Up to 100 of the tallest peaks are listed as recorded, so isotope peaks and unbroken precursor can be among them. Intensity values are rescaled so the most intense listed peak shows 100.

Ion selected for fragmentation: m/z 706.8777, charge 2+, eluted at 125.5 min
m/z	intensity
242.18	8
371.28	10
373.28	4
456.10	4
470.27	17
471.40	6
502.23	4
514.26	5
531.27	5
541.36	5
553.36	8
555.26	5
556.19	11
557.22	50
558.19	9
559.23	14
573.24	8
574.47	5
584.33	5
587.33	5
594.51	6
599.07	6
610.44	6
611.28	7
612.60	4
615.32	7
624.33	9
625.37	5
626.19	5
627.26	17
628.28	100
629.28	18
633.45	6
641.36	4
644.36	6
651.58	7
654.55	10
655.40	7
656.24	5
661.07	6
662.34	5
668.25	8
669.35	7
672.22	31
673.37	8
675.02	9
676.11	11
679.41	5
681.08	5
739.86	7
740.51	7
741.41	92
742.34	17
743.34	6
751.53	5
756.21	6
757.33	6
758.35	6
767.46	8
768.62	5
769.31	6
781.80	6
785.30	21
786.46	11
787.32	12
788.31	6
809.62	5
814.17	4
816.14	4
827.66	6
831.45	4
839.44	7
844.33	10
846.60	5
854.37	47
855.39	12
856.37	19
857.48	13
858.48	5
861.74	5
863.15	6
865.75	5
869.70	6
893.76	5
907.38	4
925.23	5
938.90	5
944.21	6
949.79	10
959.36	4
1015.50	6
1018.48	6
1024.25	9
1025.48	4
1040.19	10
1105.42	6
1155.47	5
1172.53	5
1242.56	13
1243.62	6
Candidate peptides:
#1 AVSDWLIASVEGR(+10) [near certain]
Mods: a heavy SILAC label on R13; Formula: C56[13C]6H99N13[15N]4O20; Calculated monoisotopic mass: 1411.7335 Da; Error: +5.2 ppm; Intensity explained: 53%; Bond coverage: 8 of 12; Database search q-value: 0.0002; Order not shown by the fragments: A1-V2, D4-W5, V10-E11, G12-R13
Assigned peaks: y2+ 242.18, y3+ or y7++ 371.28, y4+ 470.27, y4+ isotope 471.40, a5+ 531.27, y5+ 557.22, y5+ isotope 558.19, b5+ 559.23, y6-NH3+ 611.28, y6+ 628.28, y6+ isotope 629.28, b6+ 672.22, b6+ isotope 673.37, y7+ 741.41, y7+ isotope 742.34, b7+ 785.30, b7+ isotope 786.46, y8+ 854.37, y8+ isotope 855.39, b8+ 856.37, b8+ isotope 857.48, y10+ 1155.47, y11+ 1242.56, y11+ isotope 1243.62

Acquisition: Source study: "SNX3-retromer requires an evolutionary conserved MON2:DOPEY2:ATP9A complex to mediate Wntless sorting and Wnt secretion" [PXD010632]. Sample origin: Homo sapiens. Sample conditions: strain: RPE-1; material: cell lysate; extract: GFP nanotrap immunoprecipitation; silac channels: GFP (light), GFP-SNX3 (medium), GFP-SNX12 (heavy). enzyme=trypsin. The fragmentation method was CID, and the measurements were made on LTQ Orbitrap Velos. Fragment m/z values are accurate only to about 0.5.